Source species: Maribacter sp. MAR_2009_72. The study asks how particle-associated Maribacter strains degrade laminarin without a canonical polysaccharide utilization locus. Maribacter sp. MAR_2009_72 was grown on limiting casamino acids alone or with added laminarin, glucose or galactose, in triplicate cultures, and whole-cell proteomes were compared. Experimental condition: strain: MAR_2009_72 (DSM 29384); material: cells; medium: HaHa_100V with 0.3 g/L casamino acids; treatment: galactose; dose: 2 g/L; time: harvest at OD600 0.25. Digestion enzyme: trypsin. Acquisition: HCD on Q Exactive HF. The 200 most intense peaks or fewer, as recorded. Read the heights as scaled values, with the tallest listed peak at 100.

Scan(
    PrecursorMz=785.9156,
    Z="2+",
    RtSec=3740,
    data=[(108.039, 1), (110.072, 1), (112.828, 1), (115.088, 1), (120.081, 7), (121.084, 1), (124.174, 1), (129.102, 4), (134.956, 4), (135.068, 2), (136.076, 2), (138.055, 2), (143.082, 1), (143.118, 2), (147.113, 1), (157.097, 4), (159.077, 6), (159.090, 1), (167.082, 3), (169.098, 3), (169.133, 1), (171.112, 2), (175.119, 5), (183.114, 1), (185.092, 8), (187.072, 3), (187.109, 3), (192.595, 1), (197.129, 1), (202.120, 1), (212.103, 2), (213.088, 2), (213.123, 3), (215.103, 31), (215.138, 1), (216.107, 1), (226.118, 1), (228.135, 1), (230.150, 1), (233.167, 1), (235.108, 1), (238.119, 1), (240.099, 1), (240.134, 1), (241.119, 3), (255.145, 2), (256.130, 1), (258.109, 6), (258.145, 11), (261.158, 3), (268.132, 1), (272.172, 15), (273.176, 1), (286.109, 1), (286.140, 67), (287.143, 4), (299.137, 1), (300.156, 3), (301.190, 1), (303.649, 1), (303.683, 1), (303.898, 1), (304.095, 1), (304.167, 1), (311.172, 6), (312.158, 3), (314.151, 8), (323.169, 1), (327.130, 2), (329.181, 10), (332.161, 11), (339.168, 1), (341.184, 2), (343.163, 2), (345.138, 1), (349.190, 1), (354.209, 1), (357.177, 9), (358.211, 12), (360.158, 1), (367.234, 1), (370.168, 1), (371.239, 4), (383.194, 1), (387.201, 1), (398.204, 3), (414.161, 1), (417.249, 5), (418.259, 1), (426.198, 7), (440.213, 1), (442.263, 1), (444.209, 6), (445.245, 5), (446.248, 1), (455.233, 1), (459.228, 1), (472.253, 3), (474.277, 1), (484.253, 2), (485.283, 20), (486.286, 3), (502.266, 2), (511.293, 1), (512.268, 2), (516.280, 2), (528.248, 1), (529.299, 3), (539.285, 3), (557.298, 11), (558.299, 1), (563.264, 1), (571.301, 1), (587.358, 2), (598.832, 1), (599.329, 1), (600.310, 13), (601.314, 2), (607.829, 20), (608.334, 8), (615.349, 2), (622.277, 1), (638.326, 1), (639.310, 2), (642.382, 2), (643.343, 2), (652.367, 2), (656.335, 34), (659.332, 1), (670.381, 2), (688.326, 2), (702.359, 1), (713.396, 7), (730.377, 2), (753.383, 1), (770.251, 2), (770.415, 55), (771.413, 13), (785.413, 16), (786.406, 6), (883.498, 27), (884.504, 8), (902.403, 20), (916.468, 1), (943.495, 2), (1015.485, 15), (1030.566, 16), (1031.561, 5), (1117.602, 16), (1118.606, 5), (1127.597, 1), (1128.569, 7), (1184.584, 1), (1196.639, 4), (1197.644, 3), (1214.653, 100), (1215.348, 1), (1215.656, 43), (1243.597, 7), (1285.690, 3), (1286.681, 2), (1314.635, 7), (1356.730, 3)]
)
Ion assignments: 175.119 -> y1 +R, 272.172 -> y2 +P, 371.239 -> y3 +V, 485.283 -> y4 +N, 600.310 -> y5 +D, 713.396 -> y6 +I, 770.415 -> y7 +G, 883.498 -> y8 +L, 1030.566 -> y9 +F, 1117.602 -> y10 +S, 1214.653 -> y11 +P, 607.829 -> y11++, 1285.690 -> y12 +A, 643.343 -> y12++, 1356.730 -> y13 +A, 215.103 -> b2 +VD, 286.140 -> b3 +A, 357.177 -> b4 +A, 688.326 -> b7 +PSF, 255.145 -> y2-NH3, 753.383 -> y7-NH3, 1196.639 -> y11-H2O, 268.132 -> b3-H2O, 339.168 -> b4-H2O, 187.109 -> a2, 258.145 -> a3, 329.181 -> a4, 115.088 -> int AA-CO, 143.082 -> int AA, 143.118 -> int LG-CO, 157.097 -> int PS-CO, 159.077 -> int DA-CO, 167.082 -> int PS-H2O, 169.098 -> int AP, 169.133 -> int VP-CO, 171.112 -> int LG, 185.092 -> int PS, 187.072 -> int DA, 197.129 -> int VP, 233.167 -> int FL-CO, 235.108 -> int SF, 238.119 -> int APS-H2O, 240.134 -> int AAP, 256.130 -> int APS, 258.109 -> int DAA, 261.158 -> int FL, 311.172 -> int NVP, 314.151 -> int PSF-H2O, 332.161 -> int PSF, 343.163 -> int IDN, 426.198 -> int DNVP, 445.245 -> int PSFL, 502.266 -> int PSFLG, 615.349 -> int PSFLGI, 120.081 -> immonium F, 121.084 -> immonium F 13C, 216.107 -> b2 13C, 273.176 -> y2 13C, 287.143 -> b3 13C, 446.248 -> int PSFL 13C, 486.286 -> y4 13C, 601.314 -> y5 13C, 608.334 -> y11++ 13C, 771.413 -> y7 13C, 884.504 -> y8 13C, 1031.561 -> y9 13C, 1118.606 -> y10 13C, 1197.644 -> y11-H2O 13C, 1215.656 -> y11 13C
Leading candidate: VDAAPSFLGIDNVPR
Posterior probability: 99%
Alternatives: none in contention
Chemical formula: C70H111N19O22
Matched intensity: 71%
Bonds covered: 13 of 14
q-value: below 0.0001
Measured neutral mass: 1569.817 Da
Order taken from the database: V1-D2